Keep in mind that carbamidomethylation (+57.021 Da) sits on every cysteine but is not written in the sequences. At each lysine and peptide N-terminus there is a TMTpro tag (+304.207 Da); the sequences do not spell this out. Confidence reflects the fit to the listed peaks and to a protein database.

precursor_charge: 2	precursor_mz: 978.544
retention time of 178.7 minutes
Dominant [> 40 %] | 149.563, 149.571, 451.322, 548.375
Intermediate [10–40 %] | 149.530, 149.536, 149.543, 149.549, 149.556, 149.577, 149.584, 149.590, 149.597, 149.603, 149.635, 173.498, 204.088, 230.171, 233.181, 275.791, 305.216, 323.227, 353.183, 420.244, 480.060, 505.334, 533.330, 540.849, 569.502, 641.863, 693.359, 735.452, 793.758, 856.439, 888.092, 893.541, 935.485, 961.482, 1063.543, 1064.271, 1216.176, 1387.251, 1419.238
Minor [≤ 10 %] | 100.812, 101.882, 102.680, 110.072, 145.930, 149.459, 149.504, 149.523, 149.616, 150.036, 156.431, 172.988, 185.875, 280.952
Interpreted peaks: 451.322 = y(1) +K, 548.375 = y(2) +P, 893.541 = y(5) +PTF, 420.244 = b(1) +D, 533.330 = b(2) +I, 693.359 = b(3) +C, 935.485 = b(5) +IE, 1063.543 = b(6) +Q, 505.334 = a(2), 305.216 = cleaved tag
Candidates: {"DICIEQPTFPK": 0.99}
Calculated mass: 1955.0683 Da; Explained intensity: 27%; Bonds covered: 7 of 10; Organism: Mus musculus; Residues the ladder does not order: I4-E5, P7-F9

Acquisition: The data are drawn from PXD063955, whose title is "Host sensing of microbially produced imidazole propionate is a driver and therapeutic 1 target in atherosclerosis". The sample was taken from Mus musculus. Digestion of the proteins employed trypsin. Tandem mass spectra were obtained on Orbitrap Fusion by means of HCD fragmentation.